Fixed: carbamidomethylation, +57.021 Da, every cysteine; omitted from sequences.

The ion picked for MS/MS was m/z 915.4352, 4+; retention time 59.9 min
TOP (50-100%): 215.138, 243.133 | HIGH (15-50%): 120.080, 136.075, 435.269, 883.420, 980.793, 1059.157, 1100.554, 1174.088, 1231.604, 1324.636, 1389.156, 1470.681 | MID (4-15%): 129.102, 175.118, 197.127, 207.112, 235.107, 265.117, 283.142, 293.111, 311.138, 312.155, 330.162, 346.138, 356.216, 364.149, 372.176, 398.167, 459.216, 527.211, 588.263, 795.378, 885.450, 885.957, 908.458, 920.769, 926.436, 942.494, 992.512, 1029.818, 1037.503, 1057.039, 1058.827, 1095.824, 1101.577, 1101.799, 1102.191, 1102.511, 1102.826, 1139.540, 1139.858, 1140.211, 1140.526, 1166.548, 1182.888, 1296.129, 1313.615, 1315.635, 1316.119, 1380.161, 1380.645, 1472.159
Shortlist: {"IEIESFYEGEDFSETLTRAKFEELNMDLFR": 0.99}
PTMs: none
Formula: C164H244N38O55S
Monoisotopic mass: 3657.7185 Da
Protein: Endoplasmic reticulum chaperone BiP (HSPA5, P11021)
Protein positions: 307-336
Species: Homo sapiens
Measured neutral mass: 3657.712 Da
Peaks accounted for: 120.080: Imm-F, 136.075: Imm-Y, 175.118: y1, 207.112: int. SF-CO, 215.138: a2, 235.107: int. SF, 243.133: b2, 265.117: int. YE-CO, 283.142: int. FY-CO, 293.111: int. YE, 311.138: int. FY, 312.155: int. IES-H2O, 330.162: int. IES, 346.138: int. ESF-H2O, 356.216: b3, 364.149: int. ESF, 372.176: int. EIE, 398.167: int. SFY, 435.269: y3, 527.211: int. ESFY, 795.378: y6, 883.420: y22(3+), 885.450: y14(2+), 885.957: y14(2+)+i, 908.458: y7, 926.436: y23(3+), 980.793: y24(3+), 992.512: y16(2+), 1029.818: y25(3+), 1037.503: y8, 1057.039: y17(2+), 1058.827: y26(3+), 1059.157: y26(3+)+i, 1100.554: y18(2+), 1139.540: y28(3+), 1166.548: y9, 1174.088: y19(2+), 1231.604: y20(2+), 1296.129: y21(2+), 1313.615: y10, 1315.635: y22-H2O(2+), 1316.119: y22-NH3(2+), 1324.636: y22(2+), 1380.161: y23-H2O(2+), 1380.645: y23-NH3(2+), 1389.156: y23(2+), 1470.681: y24(2+)

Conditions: Species: Homo sapiens. For digestion, trypsin was used. Peptide fragmentation: HCD.